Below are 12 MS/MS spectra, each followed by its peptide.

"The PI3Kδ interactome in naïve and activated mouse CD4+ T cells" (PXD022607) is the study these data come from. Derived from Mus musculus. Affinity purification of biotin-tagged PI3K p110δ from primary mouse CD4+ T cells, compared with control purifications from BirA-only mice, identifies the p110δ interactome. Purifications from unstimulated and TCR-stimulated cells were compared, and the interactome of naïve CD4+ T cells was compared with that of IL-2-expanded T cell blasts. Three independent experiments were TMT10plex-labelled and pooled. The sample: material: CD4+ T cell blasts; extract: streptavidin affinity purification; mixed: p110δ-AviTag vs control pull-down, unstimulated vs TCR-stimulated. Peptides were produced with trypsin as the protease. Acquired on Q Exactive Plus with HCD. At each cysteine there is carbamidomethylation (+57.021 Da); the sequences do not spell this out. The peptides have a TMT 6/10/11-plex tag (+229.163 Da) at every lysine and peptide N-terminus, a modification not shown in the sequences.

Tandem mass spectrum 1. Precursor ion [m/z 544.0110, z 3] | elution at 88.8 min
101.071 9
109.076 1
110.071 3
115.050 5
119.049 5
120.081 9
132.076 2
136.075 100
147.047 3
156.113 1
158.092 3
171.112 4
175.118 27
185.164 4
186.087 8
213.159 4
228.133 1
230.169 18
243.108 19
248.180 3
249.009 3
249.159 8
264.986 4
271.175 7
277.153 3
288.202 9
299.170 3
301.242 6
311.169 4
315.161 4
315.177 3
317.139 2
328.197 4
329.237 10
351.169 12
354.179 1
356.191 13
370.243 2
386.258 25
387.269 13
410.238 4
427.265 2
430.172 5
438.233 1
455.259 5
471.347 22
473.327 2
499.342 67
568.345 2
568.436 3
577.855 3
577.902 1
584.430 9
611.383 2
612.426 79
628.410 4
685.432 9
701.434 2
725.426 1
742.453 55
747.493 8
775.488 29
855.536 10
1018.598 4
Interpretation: VGILYLGGQLVIR [99%]
Annotation: 101.071 (Imm-Q); 115.050 (int(GG)); 136.075 (Imm-Y); 158.092 (y1-NH3); 171.112 (int(GI)); 175.118 (y1); 185.164 (int(LV-CO)); 186.087 (int(GQ)); 213.159 (int(LV)); 228.133 (int(LGG)); 230.169 (whole tag); 243.108 (int(GGQ)); 249.159 (int(LY-CO)); 271.175 (y2-NH3); 277.153 (int(LY)); 288.202 (y2); 299.170 (int(GQL)); 301.242 (a1); 329.237 (b1); 356.191 (int(LGGQ)); 370.243 (y3-NH3); 386.258 (b2); 387.269 (y3); 471.347 (a3); 499.342 (b3); 584.430 (a4); 611.383 (y5-NH3); 612.426 (b4); 628.410 (y5); 685.432 (y6); 725.426 (y7-NH3); 742.453 (y7); 747.493 (a5); 775.488 (b5); 855.536 (y8); 1018.598 (y9)

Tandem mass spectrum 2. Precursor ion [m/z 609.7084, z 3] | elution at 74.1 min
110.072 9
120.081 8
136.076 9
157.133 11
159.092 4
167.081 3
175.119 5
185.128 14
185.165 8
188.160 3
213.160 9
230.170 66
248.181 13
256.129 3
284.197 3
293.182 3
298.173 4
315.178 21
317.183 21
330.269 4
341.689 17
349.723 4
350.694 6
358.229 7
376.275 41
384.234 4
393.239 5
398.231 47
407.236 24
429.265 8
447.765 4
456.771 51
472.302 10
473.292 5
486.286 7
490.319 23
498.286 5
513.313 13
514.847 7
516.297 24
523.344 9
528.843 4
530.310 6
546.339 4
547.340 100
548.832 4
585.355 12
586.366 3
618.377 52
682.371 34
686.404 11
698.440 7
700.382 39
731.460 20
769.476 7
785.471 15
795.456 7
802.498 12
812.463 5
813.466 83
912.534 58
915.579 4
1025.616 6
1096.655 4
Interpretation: QASPSIVIALAGNK [99%]
Annotation: 157.133 (int(IA-CO)); 185.128 (int(IA)); 185.165 (int(IV-CO)); 213.160 (int(IV)); 230.170 (whole tag); 256.129 (int(ASP)); 284.197 (int(VIA)); 298.173 (int(PSI)); 358.229 (b1); 376.275 (y1); 393.239 (y6-NH3(2+)); 429.265 (b2); 473.292 (y2-NH3); 490.319 (y2); 498.286 (b3-H2O); 516.297 (b3); 530.310 (y3-NH3); 547.340 (y3); 618.377 (y4); 682.371 (b5-H2O); 700.382 (b5); 731.460 (y5); 785.471 (y6-NH3); 795.456 (b6-H2O); 802.498 (y6); 813.466 (b6); 912.534 (b7); 915.579 (y7); 1025.616 (b8); 1096.655 (b9)

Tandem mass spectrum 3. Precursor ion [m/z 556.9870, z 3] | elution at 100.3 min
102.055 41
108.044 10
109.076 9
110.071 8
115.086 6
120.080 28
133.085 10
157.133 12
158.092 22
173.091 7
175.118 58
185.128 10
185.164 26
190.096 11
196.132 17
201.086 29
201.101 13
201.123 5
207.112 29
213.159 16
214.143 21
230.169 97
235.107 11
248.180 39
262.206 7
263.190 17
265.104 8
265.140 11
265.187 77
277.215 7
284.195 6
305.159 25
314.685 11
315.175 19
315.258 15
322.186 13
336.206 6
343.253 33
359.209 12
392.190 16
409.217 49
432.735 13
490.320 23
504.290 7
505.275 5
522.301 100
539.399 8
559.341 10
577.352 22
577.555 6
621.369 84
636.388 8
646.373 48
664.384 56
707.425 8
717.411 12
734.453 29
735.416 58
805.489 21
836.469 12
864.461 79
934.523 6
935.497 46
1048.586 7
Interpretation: IFSSAEALVLSFR [99%]
Annotation: 102.055 (Imm-E); 120.080 (Imm-F); 157.133 (int(AL-CO)); 158.092 (y1-NH3); 173.091 (int(AE-CO)); 175.118 (y1); 185.128 (int(AL)); 185.164 (int(LV-CO)); 201.086 (int(AE)); 201.123 (int(LS)); 207.112 (int(FS-CO)); 213.159 (int(LV)); 230.169 (whole tag); 235.107 (int(FS)); 284.195 (int(ALV)); 305.159 (y2-NH3); 315.258 (a1); 322.186 (y2); 343.253 (b1); 392.190 (y3-NH3); 409.217 (y3); 490.320 (b2); 504.290 (y4-H2O); 505.275 (y4-NH3); 522.301 (y4); 559.341 (b3-H2O); 577.352 (b3); 621.369 (y5); 636.388 (a4); 646.373 (b4-H2O); 664.384 (b4); 707.425 (a5); 717.411 (b5-H2O); 734.453 (y6); 735.416 (b5); 805.489 (y7); 836.469 (a6); 864.461 (b6); 934.523 (y8); 935.497 (b7); 1048.586 (b8)

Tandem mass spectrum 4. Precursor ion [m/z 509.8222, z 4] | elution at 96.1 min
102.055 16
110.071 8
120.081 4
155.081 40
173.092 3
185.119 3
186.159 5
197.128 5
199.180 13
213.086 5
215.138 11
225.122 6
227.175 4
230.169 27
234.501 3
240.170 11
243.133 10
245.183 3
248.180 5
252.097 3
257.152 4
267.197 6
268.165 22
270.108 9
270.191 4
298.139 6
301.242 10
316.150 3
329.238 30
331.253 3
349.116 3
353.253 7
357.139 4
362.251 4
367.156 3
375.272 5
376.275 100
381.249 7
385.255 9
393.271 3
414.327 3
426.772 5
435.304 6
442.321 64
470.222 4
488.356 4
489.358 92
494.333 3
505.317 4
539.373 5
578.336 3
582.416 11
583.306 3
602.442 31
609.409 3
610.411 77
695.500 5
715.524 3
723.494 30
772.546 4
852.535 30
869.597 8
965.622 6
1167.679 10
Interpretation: VLPALELSDPGLLLK [99%]
Annotation: 102.055 (Imm-E); 155.081 (int(PG)); 199.180 (int(LL-CO)); 213.086 (int(DP)); 215.138 (int(LE-CO)); 225.122 (int(LE-H2O)); 227.175 (int(LL)); 230.169 (whole tag); 243.133 (int(LE)); 245.183 (y2(2+)); 268.165 (int(PGL)); 270.108 (int(DPG)); 298.139 (int(LSD-H2O)); 301.242 (a1); 316.150 (int(LSD)); 329.238 (b1); 357.139 (int(SDPG)); 376.275 (y1); 381.249 (int(PGLL)); 414.327 (a2); 435.304 (y6(2+)); 442.321 (b2); 489.358 (y2); 494.333 (int(PGLLL)); 505.317 (parent-H2O(4+)); 539.373 (b3); 582.416 (a4); 602.442 (y3); 610.411 (b4); 695.500 (a5); 715.524 (y4); 723.494 (b5); 772.546 (y5); 852.535 (b6); 869.597 (y6); 965.622 (b7); 1167.679 (b9)

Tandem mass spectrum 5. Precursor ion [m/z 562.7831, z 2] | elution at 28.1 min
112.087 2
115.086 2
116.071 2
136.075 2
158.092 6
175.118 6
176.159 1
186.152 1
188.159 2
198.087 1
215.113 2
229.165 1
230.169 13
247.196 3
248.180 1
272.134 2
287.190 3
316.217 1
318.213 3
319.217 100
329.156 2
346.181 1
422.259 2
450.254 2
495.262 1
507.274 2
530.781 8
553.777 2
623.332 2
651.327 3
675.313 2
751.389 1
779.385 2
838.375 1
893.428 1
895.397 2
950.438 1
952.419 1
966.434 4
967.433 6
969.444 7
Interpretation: GYGGSQGGGR [99%]
Annotation: 112.087 (Imm-R-NH3); 136.075 (Imm-Y); 158.092 (y1-NH3); 175.118 (y1); 215.113 (y2-NH3); 230.169 (whole tag); 272.134 (y3-NH3); 287.190 (b1); 329.156 (y4-NH3); 346.181 (y4); 422.259 (a2); 450.254 (b2); 507.274 (b3); 553.777 (parent-H2O(2+)); 623.332 (a5); 651.327 (b5); 675.313 (y8); 751.389 (a6); 779.385 (b6); 838.375 (y9); 893.428 (b8)

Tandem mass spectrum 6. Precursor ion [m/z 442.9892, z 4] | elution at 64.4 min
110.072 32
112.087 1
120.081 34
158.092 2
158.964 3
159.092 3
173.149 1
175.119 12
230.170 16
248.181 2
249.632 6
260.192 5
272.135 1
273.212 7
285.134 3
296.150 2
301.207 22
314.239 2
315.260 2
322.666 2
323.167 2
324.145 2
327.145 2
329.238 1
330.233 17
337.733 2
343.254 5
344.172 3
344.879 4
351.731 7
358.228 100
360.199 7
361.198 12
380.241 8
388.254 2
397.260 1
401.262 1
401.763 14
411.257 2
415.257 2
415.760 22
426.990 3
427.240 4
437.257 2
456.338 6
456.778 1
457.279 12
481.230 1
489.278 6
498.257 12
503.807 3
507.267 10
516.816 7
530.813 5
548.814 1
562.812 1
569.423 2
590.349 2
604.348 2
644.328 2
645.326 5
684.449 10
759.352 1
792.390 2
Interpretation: KDGAM[+15.9949]FFHWR [99%]
Annotation: 110.072 (Imm-H); 112.087 (Imm-R-NH3); 120.081 (Imm-F); 158.092 (y1-NH3); 159.092 (Imm-W); 175.119 (y1); 230.170 (whole tag); 249.632 (y3(2+)); 323.167 (y4(2+)); 344.172 (y2-NH3); 351.731 (b2(2+)); 361.198 (y2); 380.241 (b3(2+)); 415.760 (b4(2+)); 426.990 (parent-CH4SO(4+)); 427.240 (parent-CH4SO(4+) isotope); 481.230 (y3-NH3); 489.278 (b5(2+)); 498.257 (y3); 562.812 (b6(2+)); 645.326 (y4); 684.449 (b2-H2O); 792.390 (y5)

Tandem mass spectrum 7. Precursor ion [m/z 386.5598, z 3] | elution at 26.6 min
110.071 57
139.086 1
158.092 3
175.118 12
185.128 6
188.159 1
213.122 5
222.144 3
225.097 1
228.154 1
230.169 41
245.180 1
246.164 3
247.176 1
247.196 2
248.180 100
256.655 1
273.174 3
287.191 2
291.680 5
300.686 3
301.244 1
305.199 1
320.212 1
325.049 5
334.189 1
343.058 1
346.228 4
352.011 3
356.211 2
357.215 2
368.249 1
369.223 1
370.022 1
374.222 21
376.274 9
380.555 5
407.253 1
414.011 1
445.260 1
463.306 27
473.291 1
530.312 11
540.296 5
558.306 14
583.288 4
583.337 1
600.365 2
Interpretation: GSPSHSK [95%]
Annotation: 110.071 (Imm-H); 225.097 (int(SH)); 230.169 (whole tag); 287.191 (b1); 291.680 (y3-H2O(2+)); 300.686 (y3(2+)); 346.228 (a2); 356.211 (b2-H2O); 374.222 (b2); 376.274 (y1); 380.555 (parent-H2O(3+)); 463.306 (y2); 530.312 (a4); 540.296 (b4-H2O); 558.306 (b4); 583.337 (y3-NH3); 600.365 (y3)

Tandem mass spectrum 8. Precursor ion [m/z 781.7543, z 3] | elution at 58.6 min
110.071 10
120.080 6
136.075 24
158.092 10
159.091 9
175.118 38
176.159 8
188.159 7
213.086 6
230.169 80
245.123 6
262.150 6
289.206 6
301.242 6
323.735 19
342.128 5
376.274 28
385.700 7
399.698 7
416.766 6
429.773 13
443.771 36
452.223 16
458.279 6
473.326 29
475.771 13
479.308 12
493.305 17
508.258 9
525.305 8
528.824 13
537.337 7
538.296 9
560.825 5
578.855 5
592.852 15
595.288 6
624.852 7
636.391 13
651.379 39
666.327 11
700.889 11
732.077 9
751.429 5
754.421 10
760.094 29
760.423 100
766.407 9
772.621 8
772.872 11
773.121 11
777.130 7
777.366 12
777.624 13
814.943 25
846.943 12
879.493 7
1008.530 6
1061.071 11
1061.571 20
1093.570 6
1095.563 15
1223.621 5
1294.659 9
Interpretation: SKM[+15.9949]EVAQSELDIYLSR [99%]
Annotation: 136.075 (Imm-Y); 158.092 (y1-NH3); 175.118 (y1); 230.169 (whole tag); 245.123 (y2-NH3); 262.150 (y2); 289.206 (a1); 475.771 (b4(2+)); 508.258 (y13(3+)); 525.305 (b5(2+)); 538.296 (y4); 560.825 (b6(2+)); 624.852 (b7(2+)); 651.379 (y5); 760.423 (parent-CH4SO(3+)); 766.407 (y6); 846.943 (b11(2+)); 879.493 (y7); 1008.530 (y8); 1095.563 (y9); 1223.621 (y10); 1294.659 (y11)

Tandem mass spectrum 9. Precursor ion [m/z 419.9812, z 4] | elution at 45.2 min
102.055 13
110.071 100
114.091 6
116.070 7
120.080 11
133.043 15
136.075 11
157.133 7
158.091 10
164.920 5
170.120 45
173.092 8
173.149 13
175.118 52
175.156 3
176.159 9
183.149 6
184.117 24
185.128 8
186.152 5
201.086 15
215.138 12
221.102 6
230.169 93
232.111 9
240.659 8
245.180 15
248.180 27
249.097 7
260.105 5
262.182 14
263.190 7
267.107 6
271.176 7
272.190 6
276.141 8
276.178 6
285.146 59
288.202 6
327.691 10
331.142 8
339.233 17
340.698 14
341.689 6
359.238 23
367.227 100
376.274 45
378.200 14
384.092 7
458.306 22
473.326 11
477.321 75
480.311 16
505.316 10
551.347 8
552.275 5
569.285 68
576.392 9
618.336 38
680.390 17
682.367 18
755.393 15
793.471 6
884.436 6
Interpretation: HLAELEHCVALR [99%]
Annotation: 102.055 (Imm-E); 110.071 (Imm-H); 133.043 (Imm-C(cam)); 157.133 (int(LA-CO)); 158.091 (y1-NH3); 173.092 (int(AE-CO)); 175.118 (y1); 184.117 (b1(2+)); 185.128 (int(LA)); 201.086 (int(AE)); 230.169 (whole tag); 232.111 (int(CV-CO)); 240.659 (b2(2+)); 249.097 (int(EH-H2O)); 260.105 (int(CV)); 267.107 (int(EH)); 271.176 (y2-NH3); 276.178 (b3(2+)); 288.202 (y2); 331.142 (int(CVA)); 339.233 (a1); 340.698 (b4(2+)); 359.238 (y3); 367.227 (b1); 378.200 (y6(2+)); 458.306 (y4); 480.311 (b2); 551.347 (b3); 618.336 (y5); 680.390 (b4); 755.393 (y6); 793.471 (b5); 884.436 (y7)

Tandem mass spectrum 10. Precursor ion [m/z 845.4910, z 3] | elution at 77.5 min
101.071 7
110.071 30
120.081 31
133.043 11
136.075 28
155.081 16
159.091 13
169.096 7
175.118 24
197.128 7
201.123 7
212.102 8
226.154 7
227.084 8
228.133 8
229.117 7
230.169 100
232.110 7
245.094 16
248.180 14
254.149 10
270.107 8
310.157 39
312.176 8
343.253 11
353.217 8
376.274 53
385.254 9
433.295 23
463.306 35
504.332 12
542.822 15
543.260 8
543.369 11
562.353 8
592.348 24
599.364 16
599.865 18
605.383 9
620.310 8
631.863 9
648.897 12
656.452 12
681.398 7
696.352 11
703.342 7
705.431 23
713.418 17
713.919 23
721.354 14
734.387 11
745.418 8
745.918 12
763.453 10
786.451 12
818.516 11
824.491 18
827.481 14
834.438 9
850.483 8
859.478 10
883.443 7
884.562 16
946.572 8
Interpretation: M[+15.9949]DDKALLVEVQLLESK [90%]
Annotation: 101.071 (Imm-Q); 230.169 (whole tag); 353.217 (y4(2+)); 376.274 (y1); 463.306 (y2); 543.260 (b3-CH4SO); 592.348 (y3); 705.431 (y4); 745.418 (b9(2+)); 745.918 (b9(2+) isotope); 818.516 (y5); 946.572 (y6)

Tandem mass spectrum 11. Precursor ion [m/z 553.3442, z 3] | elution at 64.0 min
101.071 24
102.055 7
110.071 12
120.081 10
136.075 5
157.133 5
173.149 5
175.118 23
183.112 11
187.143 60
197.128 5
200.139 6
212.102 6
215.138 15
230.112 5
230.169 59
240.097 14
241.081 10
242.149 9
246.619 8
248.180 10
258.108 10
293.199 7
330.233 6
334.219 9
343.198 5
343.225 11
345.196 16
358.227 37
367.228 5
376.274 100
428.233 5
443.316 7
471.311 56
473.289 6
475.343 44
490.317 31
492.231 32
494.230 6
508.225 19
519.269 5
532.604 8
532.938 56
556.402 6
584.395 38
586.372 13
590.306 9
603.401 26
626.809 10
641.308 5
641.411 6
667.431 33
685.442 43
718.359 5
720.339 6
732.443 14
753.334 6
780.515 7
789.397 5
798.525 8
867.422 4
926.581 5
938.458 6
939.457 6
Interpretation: QLITLQEQVK [99%]
Annotation: 101.071 (Imm-Q); 102.055 (Imm-E); 187.143 (int(IT-CO)); 197.128 (int(IT-H2O)); 215.138 (int(IT)); 230.112 (int(QE-CO)); 230.169 (whole tag); 240.097 (int(QE-H2O)); 242.149 (int(LQ)); 258.108 (int(QE)); 330.233 (a1); 343.198 (int(TLQ)); 358.227 (b1); 376.274 (y1); 443.316 (a2); 471.311 (b2); 475.343 (y2); 556.402 (a3); 584.395 (b3); 586.372 (y3-NH3); 603.401 (y3); 667.431 (b4-H2O); 685.442 (b4); 732.443 (y4); 780.515 (b5-H2O); 798.525 (b5); 926.581 (b6)

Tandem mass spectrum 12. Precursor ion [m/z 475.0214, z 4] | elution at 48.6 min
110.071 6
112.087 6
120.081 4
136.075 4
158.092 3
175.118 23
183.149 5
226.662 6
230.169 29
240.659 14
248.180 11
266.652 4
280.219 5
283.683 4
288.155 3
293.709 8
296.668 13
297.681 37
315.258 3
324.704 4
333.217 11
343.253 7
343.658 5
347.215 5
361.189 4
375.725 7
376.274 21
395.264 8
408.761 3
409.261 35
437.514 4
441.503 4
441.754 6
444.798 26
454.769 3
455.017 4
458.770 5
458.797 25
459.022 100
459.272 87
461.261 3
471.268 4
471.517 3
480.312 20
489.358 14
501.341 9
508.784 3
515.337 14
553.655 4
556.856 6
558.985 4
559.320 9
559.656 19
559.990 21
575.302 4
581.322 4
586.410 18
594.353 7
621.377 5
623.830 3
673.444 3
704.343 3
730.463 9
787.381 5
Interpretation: KTEVLM[+15.9949]ENFRR [99%]
Annotation: 112.087 (Imm-R-NH3); 120.081 (Imm-F); 158.092 (y1-NH3); 175.118 (y1); 230.169 (whole tag); 288.155 (y4-NH3(2+)); 296.668 (y4(2+)); 361.189 (y5(2+)); 409.261 (b3(2+)); 458.797 (b4(2+)); 459.022 (parent-CH4SO(4+)); 459.272 (parent-CH4SO(4+) isotope); 461.261 (y3-NH3); 515.337 (b5(2+)); 575.302 (y4-NH3); 704.343 (y5-NH3)